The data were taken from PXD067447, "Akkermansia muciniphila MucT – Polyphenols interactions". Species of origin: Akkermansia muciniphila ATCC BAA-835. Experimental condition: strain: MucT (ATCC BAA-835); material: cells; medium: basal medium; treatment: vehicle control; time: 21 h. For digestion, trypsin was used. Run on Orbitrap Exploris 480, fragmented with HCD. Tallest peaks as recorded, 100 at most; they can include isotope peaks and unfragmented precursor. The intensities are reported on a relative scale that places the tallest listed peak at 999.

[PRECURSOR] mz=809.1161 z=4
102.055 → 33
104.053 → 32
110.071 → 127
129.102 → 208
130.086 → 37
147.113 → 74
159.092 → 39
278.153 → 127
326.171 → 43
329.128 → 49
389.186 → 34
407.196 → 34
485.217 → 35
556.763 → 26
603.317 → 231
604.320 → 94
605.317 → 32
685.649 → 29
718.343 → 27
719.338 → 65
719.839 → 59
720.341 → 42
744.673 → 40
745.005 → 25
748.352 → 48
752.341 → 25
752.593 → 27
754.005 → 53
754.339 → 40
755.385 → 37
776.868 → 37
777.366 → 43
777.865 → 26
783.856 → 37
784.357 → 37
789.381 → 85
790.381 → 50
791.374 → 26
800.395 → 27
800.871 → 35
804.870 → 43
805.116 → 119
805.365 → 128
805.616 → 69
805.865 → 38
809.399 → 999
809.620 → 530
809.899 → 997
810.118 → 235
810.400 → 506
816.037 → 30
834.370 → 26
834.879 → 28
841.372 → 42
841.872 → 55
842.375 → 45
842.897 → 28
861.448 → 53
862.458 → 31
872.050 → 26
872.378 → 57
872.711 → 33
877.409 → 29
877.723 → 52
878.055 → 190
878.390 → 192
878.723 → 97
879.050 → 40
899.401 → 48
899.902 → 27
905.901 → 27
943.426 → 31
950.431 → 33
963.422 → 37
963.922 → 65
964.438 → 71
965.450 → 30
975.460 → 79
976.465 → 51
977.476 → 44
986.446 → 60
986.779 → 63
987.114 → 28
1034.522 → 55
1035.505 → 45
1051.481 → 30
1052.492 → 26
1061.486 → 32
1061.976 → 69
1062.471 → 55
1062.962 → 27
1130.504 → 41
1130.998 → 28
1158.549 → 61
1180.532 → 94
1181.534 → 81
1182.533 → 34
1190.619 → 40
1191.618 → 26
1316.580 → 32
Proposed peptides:
  VEDRTFICSEKEEDAGPTNHWADPVEMK (prob. 99%)
PTMs: none
Elemental formula: C138H209N37O49S2
Monoisotopic mass: 3232.4441 Da
Precursor mass error: -2.7 ppm
Intensity explained: 35%
Bond coverage: 16 of 27
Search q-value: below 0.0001
From protein: Phosphoenolpyruvate carboxykinase [GTP] (pckG, B2URF0)
Protein positions: 71-98
Protein's organism: Akkermansia muciniphila
Order not fixed by the main ion series: V1-F6, C8-S9, A15-N19, P24-V25
Marked peaks:
ion	m/z
y1	147.113
y2	278.153
y3	407.196
y5	603.317
y6	718.343
y7	789.381
y8	975.460
y9^2	556.763
y14^2	776.868
y15^2	834.370
y17^2	963.422
b6	748.352
b7	861.448
b9	1051.481
b10	1180.532
b12^2	719.338
b13^2	783.856
b14^2	841.372
b19^2	1061.486
b23^3	877.723
y1-H2O	129.102
y1-NH3	130.086
y3-H2O	389.186
parent-NH3^4	804.870
int PVE	326.171
Imm-E	102.055
Imm-M	104.053
Imm-H	110.071
Imm-W	159.092
y5 M+1	604.320
b12^2 M+1	719.839
b12^2 M+2	720.341
y14^2 M+1	777.366
y14^2 M+2	777.865
b13^2 M+1	784.357
y7 M+1	790.381
parent-NH3^4 M+1	805.116
parent-NH3^4 M+2	805.365
parent-NH3^4 M+3	805.616
y15^2 M+1	834.879
b14^2 M+1	841.872
b14^2 M+2	842.375
b7 M+1	862.458
y17^2 M+1	963.922
y8 M+1	976.465
y8 M+2	977.476
b9 M+1	1052.492
b10 M+1	1181.534
b10 M+2	1182.533